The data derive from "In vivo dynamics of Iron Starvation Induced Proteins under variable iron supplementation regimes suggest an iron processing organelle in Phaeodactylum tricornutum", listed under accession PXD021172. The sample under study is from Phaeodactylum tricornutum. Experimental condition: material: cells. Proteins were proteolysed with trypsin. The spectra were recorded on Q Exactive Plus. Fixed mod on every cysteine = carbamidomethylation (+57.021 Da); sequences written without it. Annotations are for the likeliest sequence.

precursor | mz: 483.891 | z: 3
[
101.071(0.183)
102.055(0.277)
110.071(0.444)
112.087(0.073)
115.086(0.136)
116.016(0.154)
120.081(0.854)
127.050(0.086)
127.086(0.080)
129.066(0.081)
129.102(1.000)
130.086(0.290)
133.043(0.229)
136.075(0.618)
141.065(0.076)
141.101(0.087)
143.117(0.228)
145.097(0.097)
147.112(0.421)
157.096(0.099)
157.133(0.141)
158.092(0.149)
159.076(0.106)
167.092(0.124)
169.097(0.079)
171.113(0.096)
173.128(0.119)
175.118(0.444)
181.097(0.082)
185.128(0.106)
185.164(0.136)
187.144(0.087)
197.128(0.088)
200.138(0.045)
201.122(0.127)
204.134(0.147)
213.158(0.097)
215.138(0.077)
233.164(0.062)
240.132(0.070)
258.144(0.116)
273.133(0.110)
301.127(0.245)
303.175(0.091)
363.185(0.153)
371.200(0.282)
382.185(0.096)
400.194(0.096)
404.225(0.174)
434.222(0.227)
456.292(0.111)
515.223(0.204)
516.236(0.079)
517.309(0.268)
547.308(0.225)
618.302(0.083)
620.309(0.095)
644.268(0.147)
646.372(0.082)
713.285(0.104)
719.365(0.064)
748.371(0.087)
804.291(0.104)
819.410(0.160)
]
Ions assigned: y1 +K at 147.112 | y3 +SE at 363.185 | y4 +A at 434.222 | y5 +L at 547.308 | y6 +V at 646.372 | b2 +HY at 301.127 | b3 +V at 400.194 | b4 +D at 515.223 | b5 +E at 644.268 | b6 +C at 804.291 | y1-H2O at 129.102 | y1-NH3 at 130.086 | y2-H2O at 258.144 | b3-H2O at 382.185 | a2 at 273.133 | immonium E at 102.055 | immonium H at 110.071 | immonium C(cam) at 133.043 | immonium Y at 136.075
Assignment: HYVDECVLASEK
Confidence in the match: 90%
Could also be: nothing close
Matched intensity: 45% | Backbone bonds with an ion: 9 of 11 | Neutral mass: 1448.651 Da | Residues whose order the peaks leave open: H1-Y2, S10-E11